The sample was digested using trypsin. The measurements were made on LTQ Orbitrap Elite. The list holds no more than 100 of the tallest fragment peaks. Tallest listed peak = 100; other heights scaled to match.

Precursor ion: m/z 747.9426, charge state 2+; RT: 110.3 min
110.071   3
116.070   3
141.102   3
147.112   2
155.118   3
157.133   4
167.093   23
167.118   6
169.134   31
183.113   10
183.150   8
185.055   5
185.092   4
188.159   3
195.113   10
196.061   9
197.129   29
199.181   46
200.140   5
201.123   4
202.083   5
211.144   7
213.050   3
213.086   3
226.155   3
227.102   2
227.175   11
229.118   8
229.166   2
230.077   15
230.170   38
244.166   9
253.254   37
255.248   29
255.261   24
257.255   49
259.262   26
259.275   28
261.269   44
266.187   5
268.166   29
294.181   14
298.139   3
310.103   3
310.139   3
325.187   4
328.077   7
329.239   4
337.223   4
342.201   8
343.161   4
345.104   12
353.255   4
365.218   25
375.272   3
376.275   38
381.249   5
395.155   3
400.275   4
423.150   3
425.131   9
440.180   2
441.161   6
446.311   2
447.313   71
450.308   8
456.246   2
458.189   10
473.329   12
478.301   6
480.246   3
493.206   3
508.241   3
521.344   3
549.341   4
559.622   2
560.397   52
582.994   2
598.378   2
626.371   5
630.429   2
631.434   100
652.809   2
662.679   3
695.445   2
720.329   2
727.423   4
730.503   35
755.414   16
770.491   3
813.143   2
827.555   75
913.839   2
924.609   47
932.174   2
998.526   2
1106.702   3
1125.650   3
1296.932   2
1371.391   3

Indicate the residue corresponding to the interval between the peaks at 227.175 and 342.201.
gap=115.026; residue=aspartate (D); residue mass=115.027

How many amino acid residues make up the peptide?
12 residues long.

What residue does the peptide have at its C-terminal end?
Lysine (K).

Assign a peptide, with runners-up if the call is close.
LLDNDPPVALAK[TMT6plex]
Match probability: 99%

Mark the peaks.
{"y1": 376.275, "y2": 447.313, "y3": 560.397, "y4": 631.434, "y5": 730.503, "y6": 827.555, "y7": 924.609, "b2": 227.175, "b3": 342.201, "b4": 456.246, "a2": 199.181, "PVA internal": 268.166, "PPV internal": 294.181, "DPP internal": 310.139, "LDN internal": 343.161, "DND internal": 345.104, "PPVA internal": 365.218, "PVAL internal": 381.249, "LDND internal": 458.189, "PPVAL internal": 478.301, "PPVALA internal": 549.341, "whole tag": 230.170}

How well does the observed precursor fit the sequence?
Calc. m/z 747.9401, error +3.4 ppm.

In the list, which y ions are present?
y1, y2, y3, y4, y5, y6 and y7.

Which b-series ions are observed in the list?
b2, b3 and b4.